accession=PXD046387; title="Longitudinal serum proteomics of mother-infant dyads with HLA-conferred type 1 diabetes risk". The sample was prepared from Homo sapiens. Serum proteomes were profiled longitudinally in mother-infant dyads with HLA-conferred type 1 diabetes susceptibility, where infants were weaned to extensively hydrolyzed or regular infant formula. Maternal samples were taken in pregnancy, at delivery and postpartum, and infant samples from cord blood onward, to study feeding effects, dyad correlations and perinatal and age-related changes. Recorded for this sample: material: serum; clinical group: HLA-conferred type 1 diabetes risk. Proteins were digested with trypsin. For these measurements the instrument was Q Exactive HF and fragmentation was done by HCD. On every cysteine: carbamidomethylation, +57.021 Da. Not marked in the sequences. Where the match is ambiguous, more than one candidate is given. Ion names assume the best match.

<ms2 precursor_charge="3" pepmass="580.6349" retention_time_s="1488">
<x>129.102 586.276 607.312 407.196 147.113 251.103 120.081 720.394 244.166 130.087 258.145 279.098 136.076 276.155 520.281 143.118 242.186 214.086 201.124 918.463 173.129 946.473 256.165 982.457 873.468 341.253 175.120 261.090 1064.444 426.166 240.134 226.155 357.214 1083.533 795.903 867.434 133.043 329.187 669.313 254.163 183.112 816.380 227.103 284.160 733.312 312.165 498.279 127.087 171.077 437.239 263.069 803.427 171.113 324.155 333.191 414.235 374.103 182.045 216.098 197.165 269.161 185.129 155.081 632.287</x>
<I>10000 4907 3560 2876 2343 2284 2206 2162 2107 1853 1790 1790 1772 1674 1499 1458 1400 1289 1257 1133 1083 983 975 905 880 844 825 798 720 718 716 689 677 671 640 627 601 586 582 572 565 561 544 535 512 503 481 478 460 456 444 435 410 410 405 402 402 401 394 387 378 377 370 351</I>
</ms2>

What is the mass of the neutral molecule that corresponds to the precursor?
The m/z less the proton mass (1.00728), all multiplied by 3, is 1738.883 Da.

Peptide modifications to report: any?
Yes. Present: oxidation on M9.

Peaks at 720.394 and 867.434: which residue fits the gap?
The observed gap, 147.040, agrees with the residue mass of methionine (M) with oxidation, 147.035.

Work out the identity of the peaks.
y1 147.113
y2 276.155
y3 407.196
y4 520.281
y5 607.312
y6 720.394
y7 867.434
y8 982.457
b2 242.186
b3 341.253
b8 873.468
b8^2+ 437.239
y1-18 129.102
y1-17 130.087
y2-18 258.145
y8-64 918.463

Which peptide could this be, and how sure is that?
IKVTTSQDM(+15.99)LSIMEK
Confidence: 99%

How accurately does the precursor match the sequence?
The deviation from the calculated m/z of 580.6354 is -0.9 ppm.

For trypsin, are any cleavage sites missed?
1, C-terminal to K2.